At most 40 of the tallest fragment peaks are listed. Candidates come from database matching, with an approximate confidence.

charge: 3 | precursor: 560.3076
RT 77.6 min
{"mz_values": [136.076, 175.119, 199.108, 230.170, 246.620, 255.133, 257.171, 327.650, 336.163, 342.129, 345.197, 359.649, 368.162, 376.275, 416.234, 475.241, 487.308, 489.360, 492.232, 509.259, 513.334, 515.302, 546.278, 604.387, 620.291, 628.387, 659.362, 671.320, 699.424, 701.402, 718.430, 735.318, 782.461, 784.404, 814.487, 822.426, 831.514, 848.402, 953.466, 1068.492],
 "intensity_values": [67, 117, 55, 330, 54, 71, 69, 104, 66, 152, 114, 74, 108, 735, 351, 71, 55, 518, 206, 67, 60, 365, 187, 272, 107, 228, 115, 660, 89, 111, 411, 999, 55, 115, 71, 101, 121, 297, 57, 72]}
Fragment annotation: whole tag 230.17; b1 345.20; y1 376.28; y2 489.36; b2 492.23; y3 604.39; b3 620.29; b4-CH4SO 671.32; y4-NH3 701.40; y4 718.43; b4 735.32; b5-CH4SO 784.40; y5-NH3 814.49; y5 831.51; b5 848.40
Proposed peptide: (tmt)-DM(ox)QDILNDLK(tmt) (prob. 0.99)
Elemental formula: C66[13C]8H125N15[15N]2O24S
Cleavages seen: 9 of 9
Protein's organism: Drosophila melanogaster
Precursor neutral mass: 1677.901 Da
Stretches of unproven order: none

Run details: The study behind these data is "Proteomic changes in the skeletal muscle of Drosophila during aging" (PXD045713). Taxonomy: Drosophila melanogaster. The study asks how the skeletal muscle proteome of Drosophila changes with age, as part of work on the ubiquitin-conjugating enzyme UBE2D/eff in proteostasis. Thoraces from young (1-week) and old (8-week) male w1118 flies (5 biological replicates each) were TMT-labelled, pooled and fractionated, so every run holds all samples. Experimental condition: run type: fraction series; strain: w1118; material: thorax (skeletal muscle), male; mixed conditions: age 1 week and 8 weeks; fraction: 8. Proteolytic enzyme: trypsin. Precursors were fragmented using HCD; instrument: Orbitrap Fusion.